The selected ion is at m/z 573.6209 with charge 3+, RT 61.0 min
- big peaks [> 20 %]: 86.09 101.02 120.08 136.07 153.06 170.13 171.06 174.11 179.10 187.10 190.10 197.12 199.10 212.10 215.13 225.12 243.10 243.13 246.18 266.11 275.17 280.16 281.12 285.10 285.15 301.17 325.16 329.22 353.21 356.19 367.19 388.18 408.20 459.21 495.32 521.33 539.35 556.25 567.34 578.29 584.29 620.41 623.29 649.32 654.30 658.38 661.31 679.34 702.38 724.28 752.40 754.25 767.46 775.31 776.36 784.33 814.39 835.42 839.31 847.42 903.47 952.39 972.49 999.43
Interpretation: VKTPLVELDGDEM(+15.99)TR
Estimated probability: 0.90
Elemental formula: C72H123N19O27S; Monoisotopic mass: 1717.8557 Da; Explained intensity: 21%; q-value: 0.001; Measured neutral mass: 1717.841 Da; Order not shown by the fragments: V1-T3, P4-L5, V6-E7, G10-E12, M13-R15
Annotation:
86.09,imm(L/I)
212.10,y3(2+)
329.22,b3
521.33,b5-18
539.35,b5
620.41,b6-18
724.28,y6
767.46,b7
775.31,y7-64
839.31,y7
952.39,y8

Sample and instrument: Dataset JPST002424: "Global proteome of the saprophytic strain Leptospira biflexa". Conditions of this sample: organism: Leptospira biflexa; strain: serovar Patoc strain Patoc 1 (Paris); fraction: gel section 5. Proteolytic enzyme: trypsin. Instrument for these spectra: Q Exactive.